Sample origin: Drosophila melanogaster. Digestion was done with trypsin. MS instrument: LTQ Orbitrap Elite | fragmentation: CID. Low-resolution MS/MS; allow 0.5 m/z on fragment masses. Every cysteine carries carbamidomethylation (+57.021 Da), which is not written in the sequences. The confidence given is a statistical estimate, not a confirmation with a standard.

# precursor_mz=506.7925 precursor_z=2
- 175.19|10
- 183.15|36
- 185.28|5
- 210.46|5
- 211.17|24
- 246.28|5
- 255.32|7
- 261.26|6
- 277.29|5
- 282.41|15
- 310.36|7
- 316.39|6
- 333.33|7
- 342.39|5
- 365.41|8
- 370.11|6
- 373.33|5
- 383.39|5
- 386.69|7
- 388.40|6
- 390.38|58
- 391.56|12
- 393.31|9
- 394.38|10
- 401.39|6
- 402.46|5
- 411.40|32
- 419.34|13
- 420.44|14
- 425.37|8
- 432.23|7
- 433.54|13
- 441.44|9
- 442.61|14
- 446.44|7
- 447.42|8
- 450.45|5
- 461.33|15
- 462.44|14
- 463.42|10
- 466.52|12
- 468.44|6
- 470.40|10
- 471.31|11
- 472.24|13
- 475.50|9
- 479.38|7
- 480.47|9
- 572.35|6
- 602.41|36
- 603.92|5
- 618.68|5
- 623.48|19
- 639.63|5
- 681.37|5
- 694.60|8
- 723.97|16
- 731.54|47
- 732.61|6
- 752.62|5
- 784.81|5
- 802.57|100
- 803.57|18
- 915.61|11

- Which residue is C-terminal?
  R, that is, arginine.

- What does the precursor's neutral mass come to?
  From (m/z − 1.00728) × 2 we get 1011.570 Da.

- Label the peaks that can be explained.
  * 175.19 = y1
* 333.33 = y3
* 390.38 = y4
* 602.41 = y6
* 731.54 = y7
* 802.57 = y8
* 915.61 = y9
* 211.17 = b2
* 282.41 = b3
* 411.40 = b4
* 623.48 = b6
* 373.33 = y4-NH3
* 393.31 = b4-H2O
* 183.15 = a2
* 383.39 = a4
* 391.56 = y4 isotope
* 732.61 = y7 isotope
* 803.57 = y8 isotope

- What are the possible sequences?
  1) PLAEVLGTGR: 99%

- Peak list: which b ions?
  b2, b3, b4 and b6.

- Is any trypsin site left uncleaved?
  No site was missed.

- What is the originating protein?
  Caprin homolog (Capr, Q9I7D3), residues 522 to 531.